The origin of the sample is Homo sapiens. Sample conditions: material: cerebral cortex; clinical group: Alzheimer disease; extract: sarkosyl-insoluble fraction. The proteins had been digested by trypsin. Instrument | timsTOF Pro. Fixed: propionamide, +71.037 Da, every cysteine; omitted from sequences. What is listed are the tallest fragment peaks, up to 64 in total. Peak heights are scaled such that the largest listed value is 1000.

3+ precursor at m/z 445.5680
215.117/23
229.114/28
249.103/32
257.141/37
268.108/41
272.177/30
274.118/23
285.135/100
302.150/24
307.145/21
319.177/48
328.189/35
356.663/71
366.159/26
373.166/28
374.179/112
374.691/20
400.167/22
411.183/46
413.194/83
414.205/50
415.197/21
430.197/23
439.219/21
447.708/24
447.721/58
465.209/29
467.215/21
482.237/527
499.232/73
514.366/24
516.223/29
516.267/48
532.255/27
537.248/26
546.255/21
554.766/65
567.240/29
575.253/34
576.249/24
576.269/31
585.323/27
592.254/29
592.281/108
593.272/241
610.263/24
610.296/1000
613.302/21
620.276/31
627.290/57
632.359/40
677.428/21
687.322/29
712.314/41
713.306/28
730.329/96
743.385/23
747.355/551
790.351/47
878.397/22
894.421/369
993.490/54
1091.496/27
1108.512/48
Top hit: LIDVFHQYSGR
Conf.: 99%
Mods: none; Chemical formula: C61H91N17O17; Monoisotopic mass: 1333.6779 Da; Precursor error: +3.2 ppm; Matched intensity: 75%; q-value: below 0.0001; Species: Homo sapiens; Precursor neutral mass: 1333.682 Da; Termini: one end was not made by the enzyme
Fragment assignments: {"y2-NH3+": 215.117, "internal-FH-CO": 257.141, "internal-FH": 285.135, "y3-NH3+": 302.150, "y3+": 319.177, "internal-IDV": 328.189, "y6++": 374.179, "internal-FHQ": 413.194, "y7++": 447.721, "y4-NH3+": 465.209, "y4+": 482.237, "internal-DVFH": 499.232, "internal-HQYS": 516.223, "y9-NH3++": 546.255, "y9++": 554.766, "y5-H2O+": 592.281, "y5-NH3+": 593.272, "y5+": 610.296, "y6-NH3+": 730.329, "y6+": 747.355, "y7+": 894.421, "y8+": 993.490, "y9-NH3+": 1091.496, "y9+": 1108.512}